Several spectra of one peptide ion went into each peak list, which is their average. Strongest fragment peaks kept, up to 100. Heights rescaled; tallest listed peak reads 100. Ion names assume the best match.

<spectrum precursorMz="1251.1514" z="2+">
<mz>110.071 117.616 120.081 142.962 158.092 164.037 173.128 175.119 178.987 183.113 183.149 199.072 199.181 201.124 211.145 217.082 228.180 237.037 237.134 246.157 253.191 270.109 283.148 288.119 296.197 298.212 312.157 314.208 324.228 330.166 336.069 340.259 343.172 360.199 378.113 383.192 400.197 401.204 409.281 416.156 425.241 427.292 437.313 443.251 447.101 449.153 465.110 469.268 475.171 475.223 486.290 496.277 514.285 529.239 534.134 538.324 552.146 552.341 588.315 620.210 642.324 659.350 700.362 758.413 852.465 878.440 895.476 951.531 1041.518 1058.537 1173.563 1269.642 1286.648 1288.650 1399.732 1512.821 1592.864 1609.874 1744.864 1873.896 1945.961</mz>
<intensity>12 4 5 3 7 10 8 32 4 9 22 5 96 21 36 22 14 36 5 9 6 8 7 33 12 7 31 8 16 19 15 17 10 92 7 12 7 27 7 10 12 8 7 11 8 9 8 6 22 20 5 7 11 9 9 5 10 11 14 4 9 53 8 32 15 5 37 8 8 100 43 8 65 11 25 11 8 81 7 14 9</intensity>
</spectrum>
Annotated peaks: imm. H at 110.071 | y1-NH3 at 158.092 | internal-LS-CO at 173.128 | y1 at 175.119 | internal-LS-H2O at 183.113 | internal-PL-CO at 183.149 | internal-SE-H2O at 199.072 | a2 at 199.181 | internal-LS at 201.124 | internal-PL at 211.145 | internal-SE at 217.082 | internal-HV at 237.134 | y2 at 246.157 | internal-SEA-H2O at 270.109 | internal-SEA at 288.119 | internal-LLS-H2O at 296.197 | internal-LSE-H2O at 312.157 | internal-LLS at 314.208 | internal-PLI at 324.228 | internal-LSE at 330.166 | b3 at 340.259 | y3-NH3 at 343.172 | y3 at 360.199 | internal-YHV at 400.197 | internal-LSEA at 401.204 | b4-H2O at 409.281 | internal-DYH at 416.156 | b4 at 427.292 | internal-PLIL at 437.313 | internal-LLSE at 443.251 | y4 at 475.223 | internal-LDYH at 529.239 | b5-H2O at 538.324 | internal-PLILD at 552.341 | y5 at 588.315 | y6-NH3 at 642.324 | y6 at 659.350 | y12++ at 700.362 | y7 at 758.413 | y8-NH3 at 878.440 | y8 at 895.476 | y9-NH3 at 1041.518 | y9 at 1058.537 | y10 at 1173.563 | y11-NH3 at 1269.642 | y11 at 1286.648 | y12 at 1399.732 | y13 at 1512.821 | y14-NH3 at 1592.864 | y14 at 1609.874 | y16 at 1945.961
ID: LLLSEAC(hex)PLILDYHVALDNAR - 99%
Mods: a hexose on C7; Chemical formula: C111H181N27O36S; Theoretical neutral mass: 2500.2883 Da; Intensity explained: 80%; From protein: Adenylosuccinate synthetase (purA, P0A7D4); Species: Escherichia coli; Residues the ladder does not order: A6-C7

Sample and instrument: Organism(s): Escherichia coli. The experiment used HCD for fragmentation.